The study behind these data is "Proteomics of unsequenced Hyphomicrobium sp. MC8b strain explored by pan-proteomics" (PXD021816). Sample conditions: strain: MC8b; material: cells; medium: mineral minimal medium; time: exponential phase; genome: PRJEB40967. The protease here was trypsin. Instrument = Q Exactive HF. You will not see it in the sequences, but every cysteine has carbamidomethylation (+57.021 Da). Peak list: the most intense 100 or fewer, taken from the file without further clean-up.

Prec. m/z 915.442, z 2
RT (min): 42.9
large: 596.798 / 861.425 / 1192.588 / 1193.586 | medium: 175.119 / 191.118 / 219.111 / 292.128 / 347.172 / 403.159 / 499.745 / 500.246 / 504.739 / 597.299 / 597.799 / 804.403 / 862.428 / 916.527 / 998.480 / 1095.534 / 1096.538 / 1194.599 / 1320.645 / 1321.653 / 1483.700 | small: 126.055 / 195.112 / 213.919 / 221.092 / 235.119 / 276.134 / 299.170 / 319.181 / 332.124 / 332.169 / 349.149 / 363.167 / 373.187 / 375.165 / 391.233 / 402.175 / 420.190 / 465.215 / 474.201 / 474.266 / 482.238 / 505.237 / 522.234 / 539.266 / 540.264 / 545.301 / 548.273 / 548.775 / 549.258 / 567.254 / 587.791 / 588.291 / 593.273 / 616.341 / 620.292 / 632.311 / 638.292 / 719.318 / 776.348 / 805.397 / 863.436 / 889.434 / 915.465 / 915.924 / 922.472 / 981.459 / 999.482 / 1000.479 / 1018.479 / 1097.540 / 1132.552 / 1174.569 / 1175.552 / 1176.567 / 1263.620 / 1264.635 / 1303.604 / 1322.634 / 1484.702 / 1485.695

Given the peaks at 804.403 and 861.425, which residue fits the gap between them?
The match is glycine (G): gap 57.022, residue mass 57.021.

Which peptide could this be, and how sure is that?
AFQYGAPPHGGMAAGIER
Match probability: 99%

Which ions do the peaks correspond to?
y1 at 175.119 | a2 at 191.118 | internal PP at 195.112 | b2 at 219.111 | internal YG at 221.092 | internal PH at 235.119 | internal FQ at 276.134 | internal QY at 292.128 | a3 at 319.181 | internal PPH at 332.169 | b3 at 347.172 | internal QYG at 349.149 | internal QYGA at 420.190 | y4 at 474.266 | y10++ at 499.745 | y10++ 13C at 500.246 | b10-H2O++ at 504.739 | b10-H2O++ 13C at 505.237 | y11-H2O++ at 539.266 | y5 at 545.301 | y11++ at 548.273 | y11++ 13C at 548.775 | b5 at 567.254 | y12-H2O++ at 587.791 | y12-H2O++ 13C at 588.291 | y12++ at 596.798 | y12++ 13C at 597.299 | y12++ 13C2 at 597.799 | y6 at 616.341 | y13++ at 632.311 | b6 at 638.292 | y8 at 804.403 | y9 at 861.425 | y9 13C at 862.428 | y9 13C2 at 863.436 | y10-NH3 at 981.459 | y10 at 998.480 | y10 13C at 999.482 | y10 13C2 at 1000.479 | y11 at 1095.534 | y11 13C at 1096.538 | y11 13C2 at 1097.540 | y12-H2O at 1174.569 | y12-NH3 at 1175.552 | y12 at 1192.588 | y12 13C at 1193.586 | y12 13C2 at 1194.599 | y13 at 1263.620 | y14-NH3 at 1303.604 | y14 at 1320.645 | y14 13C at 1321.653 | y15 at 1483.700 | y15 13C at 1484.702 | y15 13C2 at 1485.695